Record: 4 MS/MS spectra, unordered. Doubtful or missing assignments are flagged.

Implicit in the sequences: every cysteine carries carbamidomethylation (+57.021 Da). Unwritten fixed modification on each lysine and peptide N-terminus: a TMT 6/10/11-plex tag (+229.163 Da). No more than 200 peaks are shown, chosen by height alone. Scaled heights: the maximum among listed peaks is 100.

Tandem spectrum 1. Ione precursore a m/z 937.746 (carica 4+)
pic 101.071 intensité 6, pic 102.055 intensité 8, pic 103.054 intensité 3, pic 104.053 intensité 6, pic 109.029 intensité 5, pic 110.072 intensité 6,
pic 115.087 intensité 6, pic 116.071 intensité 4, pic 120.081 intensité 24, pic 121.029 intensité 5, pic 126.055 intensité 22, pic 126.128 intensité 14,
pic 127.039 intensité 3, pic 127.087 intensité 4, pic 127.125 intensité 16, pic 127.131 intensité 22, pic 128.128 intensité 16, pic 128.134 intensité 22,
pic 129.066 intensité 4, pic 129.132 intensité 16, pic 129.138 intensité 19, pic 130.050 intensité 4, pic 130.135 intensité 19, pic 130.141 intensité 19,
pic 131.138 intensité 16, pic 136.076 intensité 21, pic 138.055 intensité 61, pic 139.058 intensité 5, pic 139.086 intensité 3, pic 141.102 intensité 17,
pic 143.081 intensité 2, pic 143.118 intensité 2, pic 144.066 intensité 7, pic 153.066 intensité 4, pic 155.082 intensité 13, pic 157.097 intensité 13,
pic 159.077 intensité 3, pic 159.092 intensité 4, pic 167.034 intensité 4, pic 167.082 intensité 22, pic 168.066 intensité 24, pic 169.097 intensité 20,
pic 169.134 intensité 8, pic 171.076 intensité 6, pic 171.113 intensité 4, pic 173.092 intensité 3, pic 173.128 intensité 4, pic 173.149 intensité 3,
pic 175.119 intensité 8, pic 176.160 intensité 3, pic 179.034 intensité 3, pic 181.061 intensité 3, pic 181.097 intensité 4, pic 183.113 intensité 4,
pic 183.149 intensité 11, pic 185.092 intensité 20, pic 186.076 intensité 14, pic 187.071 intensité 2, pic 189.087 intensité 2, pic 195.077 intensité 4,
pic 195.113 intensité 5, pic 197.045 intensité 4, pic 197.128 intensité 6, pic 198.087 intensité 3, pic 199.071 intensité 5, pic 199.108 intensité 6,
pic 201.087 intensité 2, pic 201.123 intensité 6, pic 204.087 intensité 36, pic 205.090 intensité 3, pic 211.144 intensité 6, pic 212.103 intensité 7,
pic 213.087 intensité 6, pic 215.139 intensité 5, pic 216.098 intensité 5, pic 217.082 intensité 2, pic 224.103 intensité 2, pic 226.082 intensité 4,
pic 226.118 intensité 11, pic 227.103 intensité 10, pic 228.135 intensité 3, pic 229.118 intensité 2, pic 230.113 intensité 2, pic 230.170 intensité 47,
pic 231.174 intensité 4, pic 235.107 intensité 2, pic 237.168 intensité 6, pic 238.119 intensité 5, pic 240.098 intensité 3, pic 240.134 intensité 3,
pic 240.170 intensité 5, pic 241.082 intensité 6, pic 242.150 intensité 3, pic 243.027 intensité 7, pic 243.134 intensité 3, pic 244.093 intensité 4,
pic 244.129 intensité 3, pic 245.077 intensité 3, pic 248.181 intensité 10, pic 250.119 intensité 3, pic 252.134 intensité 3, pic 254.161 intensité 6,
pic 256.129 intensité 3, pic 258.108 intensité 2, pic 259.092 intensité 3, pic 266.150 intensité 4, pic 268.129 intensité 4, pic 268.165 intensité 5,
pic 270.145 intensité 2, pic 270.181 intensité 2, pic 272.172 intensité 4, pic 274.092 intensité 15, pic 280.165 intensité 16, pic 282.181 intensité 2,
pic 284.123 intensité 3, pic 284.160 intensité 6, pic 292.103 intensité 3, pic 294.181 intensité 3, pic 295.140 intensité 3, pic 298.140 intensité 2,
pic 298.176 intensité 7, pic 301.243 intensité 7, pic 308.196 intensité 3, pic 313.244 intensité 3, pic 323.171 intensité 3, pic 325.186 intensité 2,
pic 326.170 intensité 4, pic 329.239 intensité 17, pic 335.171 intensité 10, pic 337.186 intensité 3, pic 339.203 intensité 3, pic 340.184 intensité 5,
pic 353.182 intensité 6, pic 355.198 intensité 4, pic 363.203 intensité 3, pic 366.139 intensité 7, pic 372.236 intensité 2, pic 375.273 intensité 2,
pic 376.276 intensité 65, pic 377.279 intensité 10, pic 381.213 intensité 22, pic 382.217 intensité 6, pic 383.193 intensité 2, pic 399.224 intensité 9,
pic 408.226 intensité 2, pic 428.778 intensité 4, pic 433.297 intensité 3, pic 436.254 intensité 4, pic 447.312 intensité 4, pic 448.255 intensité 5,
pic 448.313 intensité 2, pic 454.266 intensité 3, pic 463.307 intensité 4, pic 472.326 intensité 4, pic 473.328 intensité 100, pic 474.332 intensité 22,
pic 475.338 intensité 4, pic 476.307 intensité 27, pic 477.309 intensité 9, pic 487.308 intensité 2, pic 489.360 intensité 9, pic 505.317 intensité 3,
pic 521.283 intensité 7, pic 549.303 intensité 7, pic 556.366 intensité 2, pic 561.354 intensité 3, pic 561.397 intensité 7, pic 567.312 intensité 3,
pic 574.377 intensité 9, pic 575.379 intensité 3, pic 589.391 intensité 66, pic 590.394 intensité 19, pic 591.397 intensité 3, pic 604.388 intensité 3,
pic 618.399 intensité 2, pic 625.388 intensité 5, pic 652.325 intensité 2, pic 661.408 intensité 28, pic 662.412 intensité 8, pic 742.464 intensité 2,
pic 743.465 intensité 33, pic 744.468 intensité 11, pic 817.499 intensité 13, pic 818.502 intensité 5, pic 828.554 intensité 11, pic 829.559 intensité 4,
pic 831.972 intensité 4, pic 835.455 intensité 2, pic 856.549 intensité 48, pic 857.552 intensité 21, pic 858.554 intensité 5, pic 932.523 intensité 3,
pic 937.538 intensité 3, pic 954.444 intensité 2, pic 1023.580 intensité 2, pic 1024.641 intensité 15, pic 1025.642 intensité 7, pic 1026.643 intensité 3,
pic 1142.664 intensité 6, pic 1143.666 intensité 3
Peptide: unknown

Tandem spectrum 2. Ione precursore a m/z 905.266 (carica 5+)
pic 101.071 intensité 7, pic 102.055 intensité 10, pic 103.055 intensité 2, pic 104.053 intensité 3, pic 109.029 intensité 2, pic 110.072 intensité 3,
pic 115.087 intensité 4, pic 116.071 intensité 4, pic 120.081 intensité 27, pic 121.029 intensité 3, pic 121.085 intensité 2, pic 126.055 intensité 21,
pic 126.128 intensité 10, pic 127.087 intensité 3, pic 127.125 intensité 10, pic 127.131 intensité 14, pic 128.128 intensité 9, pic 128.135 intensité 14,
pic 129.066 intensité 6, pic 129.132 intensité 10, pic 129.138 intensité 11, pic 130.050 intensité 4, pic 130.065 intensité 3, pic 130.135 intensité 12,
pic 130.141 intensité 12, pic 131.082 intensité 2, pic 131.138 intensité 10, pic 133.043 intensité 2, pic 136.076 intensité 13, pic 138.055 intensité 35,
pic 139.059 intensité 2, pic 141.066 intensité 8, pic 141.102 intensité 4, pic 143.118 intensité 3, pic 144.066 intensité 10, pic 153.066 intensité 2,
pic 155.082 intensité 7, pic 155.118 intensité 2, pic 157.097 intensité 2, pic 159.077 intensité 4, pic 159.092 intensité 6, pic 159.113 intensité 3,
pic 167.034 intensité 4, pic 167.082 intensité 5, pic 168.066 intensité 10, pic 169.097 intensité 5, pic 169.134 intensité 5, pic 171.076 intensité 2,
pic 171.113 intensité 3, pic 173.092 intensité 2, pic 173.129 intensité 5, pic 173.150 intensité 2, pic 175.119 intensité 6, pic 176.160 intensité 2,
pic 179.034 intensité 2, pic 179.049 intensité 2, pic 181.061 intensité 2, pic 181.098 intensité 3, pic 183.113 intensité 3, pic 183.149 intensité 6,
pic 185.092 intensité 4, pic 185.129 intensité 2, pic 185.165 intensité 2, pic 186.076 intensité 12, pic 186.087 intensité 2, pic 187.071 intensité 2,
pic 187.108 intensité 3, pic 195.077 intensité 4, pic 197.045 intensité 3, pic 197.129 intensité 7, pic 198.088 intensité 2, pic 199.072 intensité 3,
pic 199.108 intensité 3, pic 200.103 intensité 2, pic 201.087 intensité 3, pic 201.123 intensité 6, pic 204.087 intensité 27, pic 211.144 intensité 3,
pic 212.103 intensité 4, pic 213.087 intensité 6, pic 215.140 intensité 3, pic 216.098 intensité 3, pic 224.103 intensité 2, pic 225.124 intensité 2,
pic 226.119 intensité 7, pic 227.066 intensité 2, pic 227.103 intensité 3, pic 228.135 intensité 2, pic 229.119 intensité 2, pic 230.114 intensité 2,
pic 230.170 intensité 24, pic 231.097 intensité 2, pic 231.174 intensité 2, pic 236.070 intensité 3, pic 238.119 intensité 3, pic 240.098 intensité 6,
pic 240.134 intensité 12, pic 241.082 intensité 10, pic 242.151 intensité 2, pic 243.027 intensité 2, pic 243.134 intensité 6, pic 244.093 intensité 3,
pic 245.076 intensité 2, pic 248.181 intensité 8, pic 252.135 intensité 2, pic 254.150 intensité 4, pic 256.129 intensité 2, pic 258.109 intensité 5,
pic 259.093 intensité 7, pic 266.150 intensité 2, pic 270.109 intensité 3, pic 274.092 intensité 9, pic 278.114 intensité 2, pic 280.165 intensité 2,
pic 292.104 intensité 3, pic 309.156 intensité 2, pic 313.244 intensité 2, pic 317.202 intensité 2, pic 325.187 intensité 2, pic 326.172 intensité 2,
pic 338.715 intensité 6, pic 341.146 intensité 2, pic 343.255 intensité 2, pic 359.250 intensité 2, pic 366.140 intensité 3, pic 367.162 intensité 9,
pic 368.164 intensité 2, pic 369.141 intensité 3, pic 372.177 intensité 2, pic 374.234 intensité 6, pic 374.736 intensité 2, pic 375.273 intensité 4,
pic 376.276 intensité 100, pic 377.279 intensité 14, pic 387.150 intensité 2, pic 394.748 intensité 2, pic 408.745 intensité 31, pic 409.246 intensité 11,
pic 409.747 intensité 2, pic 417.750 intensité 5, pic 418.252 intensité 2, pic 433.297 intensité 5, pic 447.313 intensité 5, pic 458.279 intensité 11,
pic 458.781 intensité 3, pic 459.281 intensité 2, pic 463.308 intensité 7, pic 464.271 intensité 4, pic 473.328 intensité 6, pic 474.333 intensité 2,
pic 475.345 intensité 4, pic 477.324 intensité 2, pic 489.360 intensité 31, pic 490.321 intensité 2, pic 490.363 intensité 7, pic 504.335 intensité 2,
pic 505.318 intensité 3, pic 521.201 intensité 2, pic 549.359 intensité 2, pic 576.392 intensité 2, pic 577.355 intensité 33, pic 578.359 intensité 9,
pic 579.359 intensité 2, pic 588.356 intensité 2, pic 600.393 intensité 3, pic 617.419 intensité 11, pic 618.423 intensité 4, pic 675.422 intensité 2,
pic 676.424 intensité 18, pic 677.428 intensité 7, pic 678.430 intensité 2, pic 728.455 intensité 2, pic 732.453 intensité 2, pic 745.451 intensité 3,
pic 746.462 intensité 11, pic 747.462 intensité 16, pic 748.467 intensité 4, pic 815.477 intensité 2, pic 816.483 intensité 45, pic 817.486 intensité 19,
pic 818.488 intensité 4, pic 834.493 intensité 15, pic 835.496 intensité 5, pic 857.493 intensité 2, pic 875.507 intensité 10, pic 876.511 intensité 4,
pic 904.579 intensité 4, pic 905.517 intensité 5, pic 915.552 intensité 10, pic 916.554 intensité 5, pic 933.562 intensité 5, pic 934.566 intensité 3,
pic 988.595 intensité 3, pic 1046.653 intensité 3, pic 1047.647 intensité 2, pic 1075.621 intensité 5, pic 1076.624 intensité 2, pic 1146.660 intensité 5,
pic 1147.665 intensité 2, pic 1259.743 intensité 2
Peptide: unidentified

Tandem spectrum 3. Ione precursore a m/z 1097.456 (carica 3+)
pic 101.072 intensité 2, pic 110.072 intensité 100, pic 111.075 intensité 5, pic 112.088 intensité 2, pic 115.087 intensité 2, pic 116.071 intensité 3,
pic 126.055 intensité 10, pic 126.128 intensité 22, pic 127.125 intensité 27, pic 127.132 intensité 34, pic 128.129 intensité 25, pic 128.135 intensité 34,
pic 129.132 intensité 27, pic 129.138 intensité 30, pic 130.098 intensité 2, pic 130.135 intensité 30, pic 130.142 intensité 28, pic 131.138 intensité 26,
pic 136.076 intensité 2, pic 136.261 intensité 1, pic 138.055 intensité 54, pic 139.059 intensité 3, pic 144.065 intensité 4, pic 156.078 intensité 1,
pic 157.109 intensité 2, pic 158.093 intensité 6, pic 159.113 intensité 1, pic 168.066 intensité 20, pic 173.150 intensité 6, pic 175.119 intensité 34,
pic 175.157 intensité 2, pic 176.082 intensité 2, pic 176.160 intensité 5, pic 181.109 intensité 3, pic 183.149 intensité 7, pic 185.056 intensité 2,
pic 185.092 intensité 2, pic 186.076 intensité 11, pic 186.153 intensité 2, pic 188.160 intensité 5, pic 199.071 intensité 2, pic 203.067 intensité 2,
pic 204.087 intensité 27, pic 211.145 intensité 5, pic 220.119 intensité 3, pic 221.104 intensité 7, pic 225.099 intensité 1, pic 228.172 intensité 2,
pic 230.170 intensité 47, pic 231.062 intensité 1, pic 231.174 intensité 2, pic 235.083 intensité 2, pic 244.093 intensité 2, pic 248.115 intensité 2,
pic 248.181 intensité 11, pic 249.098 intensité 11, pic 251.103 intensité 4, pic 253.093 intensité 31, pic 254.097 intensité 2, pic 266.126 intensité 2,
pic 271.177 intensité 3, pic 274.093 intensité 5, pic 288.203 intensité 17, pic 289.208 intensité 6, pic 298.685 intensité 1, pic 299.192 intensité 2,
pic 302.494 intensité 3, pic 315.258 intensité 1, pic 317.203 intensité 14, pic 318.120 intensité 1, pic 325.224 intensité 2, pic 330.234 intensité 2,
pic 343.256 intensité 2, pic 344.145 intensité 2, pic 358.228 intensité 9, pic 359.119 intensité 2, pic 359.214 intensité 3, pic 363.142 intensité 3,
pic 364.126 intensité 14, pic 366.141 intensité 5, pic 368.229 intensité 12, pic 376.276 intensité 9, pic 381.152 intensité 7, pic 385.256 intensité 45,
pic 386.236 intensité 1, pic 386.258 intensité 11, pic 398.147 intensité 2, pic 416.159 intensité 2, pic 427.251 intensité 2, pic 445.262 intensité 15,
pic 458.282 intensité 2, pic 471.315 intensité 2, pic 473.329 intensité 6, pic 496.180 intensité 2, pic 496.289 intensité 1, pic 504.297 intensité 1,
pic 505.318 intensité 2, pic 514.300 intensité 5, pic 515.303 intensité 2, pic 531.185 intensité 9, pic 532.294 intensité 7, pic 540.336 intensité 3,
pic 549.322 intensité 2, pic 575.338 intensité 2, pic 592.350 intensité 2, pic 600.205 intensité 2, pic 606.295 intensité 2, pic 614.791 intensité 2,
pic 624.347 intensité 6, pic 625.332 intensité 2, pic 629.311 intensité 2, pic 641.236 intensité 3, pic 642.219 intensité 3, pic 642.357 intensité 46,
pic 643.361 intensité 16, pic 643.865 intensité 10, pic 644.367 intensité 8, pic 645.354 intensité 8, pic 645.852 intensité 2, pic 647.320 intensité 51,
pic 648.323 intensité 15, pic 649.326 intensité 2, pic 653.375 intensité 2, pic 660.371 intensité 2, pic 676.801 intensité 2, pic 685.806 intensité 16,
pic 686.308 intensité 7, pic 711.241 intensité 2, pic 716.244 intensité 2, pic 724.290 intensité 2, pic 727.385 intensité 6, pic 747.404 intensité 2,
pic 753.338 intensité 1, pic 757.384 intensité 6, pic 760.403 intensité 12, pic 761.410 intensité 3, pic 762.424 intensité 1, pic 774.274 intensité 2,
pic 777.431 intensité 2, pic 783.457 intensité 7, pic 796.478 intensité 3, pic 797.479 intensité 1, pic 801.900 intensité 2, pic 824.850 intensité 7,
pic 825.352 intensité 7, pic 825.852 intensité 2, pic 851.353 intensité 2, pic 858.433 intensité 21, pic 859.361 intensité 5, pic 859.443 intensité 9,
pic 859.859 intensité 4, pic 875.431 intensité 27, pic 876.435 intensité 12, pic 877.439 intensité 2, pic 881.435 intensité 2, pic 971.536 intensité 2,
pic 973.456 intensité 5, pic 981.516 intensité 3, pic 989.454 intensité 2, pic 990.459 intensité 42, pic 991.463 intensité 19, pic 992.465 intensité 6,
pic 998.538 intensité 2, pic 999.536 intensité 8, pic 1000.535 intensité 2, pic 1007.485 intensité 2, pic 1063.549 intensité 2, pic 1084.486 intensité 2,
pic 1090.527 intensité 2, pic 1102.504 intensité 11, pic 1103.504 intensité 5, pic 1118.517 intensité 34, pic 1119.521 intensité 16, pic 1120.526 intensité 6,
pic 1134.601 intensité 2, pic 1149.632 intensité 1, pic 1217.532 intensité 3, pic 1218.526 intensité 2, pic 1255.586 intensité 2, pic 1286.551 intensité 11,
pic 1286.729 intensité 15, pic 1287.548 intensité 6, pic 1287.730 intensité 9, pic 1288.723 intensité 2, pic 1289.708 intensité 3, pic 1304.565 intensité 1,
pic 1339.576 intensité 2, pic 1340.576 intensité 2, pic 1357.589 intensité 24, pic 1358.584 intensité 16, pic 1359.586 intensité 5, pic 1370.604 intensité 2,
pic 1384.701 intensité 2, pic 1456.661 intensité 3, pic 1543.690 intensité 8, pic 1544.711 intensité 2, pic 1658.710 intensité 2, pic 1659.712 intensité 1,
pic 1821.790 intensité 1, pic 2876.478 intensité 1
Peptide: none found

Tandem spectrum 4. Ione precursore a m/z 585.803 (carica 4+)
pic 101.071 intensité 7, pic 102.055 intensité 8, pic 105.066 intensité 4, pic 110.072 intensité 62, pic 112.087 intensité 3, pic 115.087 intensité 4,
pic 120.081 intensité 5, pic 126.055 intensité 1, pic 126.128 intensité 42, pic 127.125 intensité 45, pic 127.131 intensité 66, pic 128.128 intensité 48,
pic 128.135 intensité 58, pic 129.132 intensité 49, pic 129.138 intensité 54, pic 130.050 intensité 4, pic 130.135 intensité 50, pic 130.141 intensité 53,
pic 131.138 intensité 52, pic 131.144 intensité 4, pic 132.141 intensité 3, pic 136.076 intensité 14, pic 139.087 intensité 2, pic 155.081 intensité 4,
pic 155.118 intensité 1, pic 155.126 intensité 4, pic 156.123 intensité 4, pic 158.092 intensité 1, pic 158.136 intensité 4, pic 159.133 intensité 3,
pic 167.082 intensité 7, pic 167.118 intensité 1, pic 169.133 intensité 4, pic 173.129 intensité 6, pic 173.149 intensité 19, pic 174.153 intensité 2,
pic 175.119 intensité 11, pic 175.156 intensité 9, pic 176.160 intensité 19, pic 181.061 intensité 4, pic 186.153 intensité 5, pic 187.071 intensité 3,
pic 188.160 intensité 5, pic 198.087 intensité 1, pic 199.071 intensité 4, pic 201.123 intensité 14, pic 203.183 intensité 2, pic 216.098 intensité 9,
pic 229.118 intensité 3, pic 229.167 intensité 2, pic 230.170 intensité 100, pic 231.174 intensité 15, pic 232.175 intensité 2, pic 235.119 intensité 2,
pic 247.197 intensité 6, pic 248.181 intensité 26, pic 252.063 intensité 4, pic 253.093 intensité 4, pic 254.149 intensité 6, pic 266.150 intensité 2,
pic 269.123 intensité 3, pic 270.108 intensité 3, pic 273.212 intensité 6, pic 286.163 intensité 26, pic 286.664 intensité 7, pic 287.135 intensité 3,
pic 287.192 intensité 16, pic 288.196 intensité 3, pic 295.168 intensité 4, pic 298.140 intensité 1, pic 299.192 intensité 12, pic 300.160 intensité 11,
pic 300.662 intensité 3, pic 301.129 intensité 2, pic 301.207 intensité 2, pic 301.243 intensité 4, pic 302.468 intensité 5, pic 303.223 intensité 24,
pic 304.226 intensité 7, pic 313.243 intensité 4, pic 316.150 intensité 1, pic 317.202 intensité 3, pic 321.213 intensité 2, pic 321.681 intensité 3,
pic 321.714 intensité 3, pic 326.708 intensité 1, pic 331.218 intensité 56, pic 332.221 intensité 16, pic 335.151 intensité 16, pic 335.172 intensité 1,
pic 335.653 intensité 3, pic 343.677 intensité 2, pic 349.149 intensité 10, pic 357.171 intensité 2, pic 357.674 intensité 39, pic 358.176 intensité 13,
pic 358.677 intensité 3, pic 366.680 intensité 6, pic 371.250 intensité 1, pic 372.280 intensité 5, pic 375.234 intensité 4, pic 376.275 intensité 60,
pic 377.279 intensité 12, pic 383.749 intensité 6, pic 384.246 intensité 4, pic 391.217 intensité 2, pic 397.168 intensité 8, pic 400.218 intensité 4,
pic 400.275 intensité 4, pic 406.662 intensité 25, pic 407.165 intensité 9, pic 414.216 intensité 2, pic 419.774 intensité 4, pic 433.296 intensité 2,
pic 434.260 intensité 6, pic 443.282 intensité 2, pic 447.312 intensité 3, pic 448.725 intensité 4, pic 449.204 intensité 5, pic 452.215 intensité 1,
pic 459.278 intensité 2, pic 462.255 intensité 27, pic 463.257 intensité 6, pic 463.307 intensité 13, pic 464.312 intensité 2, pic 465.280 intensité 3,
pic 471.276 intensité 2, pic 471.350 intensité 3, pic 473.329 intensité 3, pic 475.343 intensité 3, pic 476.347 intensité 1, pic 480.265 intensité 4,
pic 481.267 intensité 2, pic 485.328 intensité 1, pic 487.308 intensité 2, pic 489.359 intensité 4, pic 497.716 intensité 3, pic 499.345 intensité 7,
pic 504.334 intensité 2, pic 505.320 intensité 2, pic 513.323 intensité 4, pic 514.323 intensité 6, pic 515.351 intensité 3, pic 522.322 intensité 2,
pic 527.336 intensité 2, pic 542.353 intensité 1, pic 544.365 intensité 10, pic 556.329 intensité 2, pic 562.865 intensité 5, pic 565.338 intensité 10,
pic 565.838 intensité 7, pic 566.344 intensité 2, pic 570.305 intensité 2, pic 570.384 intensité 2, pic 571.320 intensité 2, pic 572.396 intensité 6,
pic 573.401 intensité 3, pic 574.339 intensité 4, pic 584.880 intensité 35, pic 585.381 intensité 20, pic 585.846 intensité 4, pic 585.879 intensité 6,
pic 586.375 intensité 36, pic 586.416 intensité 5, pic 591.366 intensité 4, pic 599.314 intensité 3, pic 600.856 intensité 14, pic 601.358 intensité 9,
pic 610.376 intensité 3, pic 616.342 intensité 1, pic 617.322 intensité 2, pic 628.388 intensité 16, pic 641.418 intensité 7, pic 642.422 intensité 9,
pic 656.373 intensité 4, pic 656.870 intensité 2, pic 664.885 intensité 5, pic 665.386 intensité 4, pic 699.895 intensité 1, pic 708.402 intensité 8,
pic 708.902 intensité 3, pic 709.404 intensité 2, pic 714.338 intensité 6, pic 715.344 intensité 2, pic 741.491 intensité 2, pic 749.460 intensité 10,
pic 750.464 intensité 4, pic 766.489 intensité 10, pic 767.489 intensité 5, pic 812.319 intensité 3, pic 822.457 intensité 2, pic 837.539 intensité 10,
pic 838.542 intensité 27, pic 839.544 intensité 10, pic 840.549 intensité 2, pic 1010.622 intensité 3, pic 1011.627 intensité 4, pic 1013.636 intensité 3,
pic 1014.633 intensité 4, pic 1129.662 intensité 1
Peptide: S[+79.9663]YHDLSQASLYPHRK
Confidence: confident
Other contenders: none found
Monoisotopic mass: 2339.1829 Da
Assignments: 101.071 is Imm-Q, 110.072 is Imm-H, 112.087 is Imm-R-NH3, 126.128 is reporter, 127.125 is reporter, 127.131 is reporter, 128.128 is reporter, 128.135 is reporter, 129.132 is reporter, 129.138 is reporter, 130.135 is reporter, 130.141 is reporter, 131.138 is reporter, 131.144 is reporter, 132.141 is reporter 13C, 136.076 is Imm-Y, 230.170 is intact tag, 231.174 is intact tag 13C, 232.175 is intact tag 13C2, 269.123 is int SQA-H2O, 287.135 is int SQA, 298.140 is int DLS-H2O, 300.160 is b(3)-H3PO4++, 300.662 is b(3)-H3PO4++ 13C, 316.150 is int DLS, 326.708 is y(3)-NH3++, 349.149 is b(3)++, 357.674 is b(4)-H3PO4++, 358.176 is b(4)-H3PO4++ 13C, 358.677 is b(4)-H3PO4++ 13C2, 375.234 is y(4)-NH3++, 376.275 is y(1), 377.279 is y(1) 13C, 383.749 is y(4)++, 384.246 is y(4)++ 13C, 391.217 is int PHR, 397.168 is b(1), 400.218 is int LSQA, 406.662 is b(4)++, 407.165 is b(4)++ 13C, 414.216 is b(5)-H3PO4++, 462.255 is b(2)-H3PO4, 463.257 is b(2)-H3PO4 13C, 465.280 is y(5)++, 497.716 is b(6)-H2O++, 515.351 is y(2)-NH3, 556.329 is y(7)-H2O++, 565.338 is y(7)++, 565.838 is y(7)++ 13C, 566.344 is y(7)++ 13C2, 599.314 is b(3)-H3PO4, 600.856 is y(8)++, 601.358 is y(8)++ 13C, 656.373 is y(9)-NH3++, 656.870 is y(9)-NH3++ 13C, 664.885 is y(9)++, 665.386 is y(9)++ 13C, 699.895 is y(10)-NH3++, 708.402 is y(10)++, 708.902 is y(10)++ 13C, 709.404 is y(10)++ 13C2, 714.338 is b(4)-H3PO4, 715.344 is b(4)-H3PO4 13C, 749.460 is y(4)-NH3, 750.464 is y(4)-NH3 13C, 766.489 is y(4), 767.489 is y(4) 13C, 812.319 is b(4), 822.457 is y(12)++, 1129.662 is y(7)

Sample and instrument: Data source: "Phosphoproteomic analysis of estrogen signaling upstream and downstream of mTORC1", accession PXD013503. The sample is from Homo sapiens. The instrument was Q Exactive.